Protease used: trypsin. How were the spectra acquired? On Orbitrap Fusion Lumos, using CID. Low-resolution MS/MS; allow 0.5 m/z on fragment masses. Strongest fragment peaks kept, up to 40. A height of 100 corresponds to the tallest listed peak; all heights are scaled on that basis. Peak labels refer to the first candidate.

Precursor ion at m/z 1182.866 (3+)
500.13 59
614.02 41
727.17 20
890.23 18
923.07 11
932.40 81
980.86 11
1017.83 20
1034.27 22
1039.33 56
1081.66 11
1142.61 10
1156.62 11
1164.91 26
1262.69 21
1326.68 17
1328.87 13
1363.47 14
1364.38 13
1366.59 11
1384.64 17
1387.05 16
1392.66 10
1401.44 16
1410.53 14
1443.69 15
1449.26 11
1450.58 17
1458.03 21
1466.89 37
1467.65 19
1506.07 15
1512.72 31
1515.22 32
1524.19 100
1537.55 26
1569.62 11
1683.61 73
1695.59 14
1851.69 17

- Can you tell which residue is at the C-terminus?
  That is arginine (R).

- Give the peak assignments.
  1524.19 (b28++) | 932.40 (y17++) | 1683.61 (b15) | 500.13 (y4) | 614.02 (y5) | 1466.89 (b27++) | 1515.22 (b28-H2O++) | 1512.72 (b13) | 1537.55 (y13) | 1034.27 (y9) | 1458.03 (b27-H2O++) | 727.17 (y6) | 1017.83 (y19++) | 890.23 (y7) | 1851.69 (b17) | 1450.58 (y12) | 1384.64 (b11) | 1387.05 (y25++) | 1401.44 (b26-H2O++) | 1443.69 (y26++) | 1363.47 (y11) | 1410.53 (b26++) | 1695.59 (y15) | 1364.38 (y11 13C) | 1328.87 (b25++) | 1156.62 (b10) | 980.86 (y18-NH3++ or y18-H2O++) | 1366.59 (b11-H2O) | 1569.62 (b14) | 1081.66 (y21++)

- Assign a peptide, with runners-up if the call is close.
  IYVDAVINHMC(nem)GAGNPAGTSSTC(nem)GSYLNPNNR
Certainty: 0.99

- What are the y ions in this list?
  y4, y5, y6, y7, y9, y11, y12, y13, y15, y17, y19, y21, y25 and y26.

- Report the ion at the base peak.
  m/z 1524.19 is due to b28++, that is, the first 28 residues (IYVDAVINHMCGAGNPAGTSSTCGSYLN), charge 2+.

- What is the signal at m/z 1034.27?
  mz=1034.27; ion=y9; description=the last 9 residues (GSYLNPNNR), charge 1+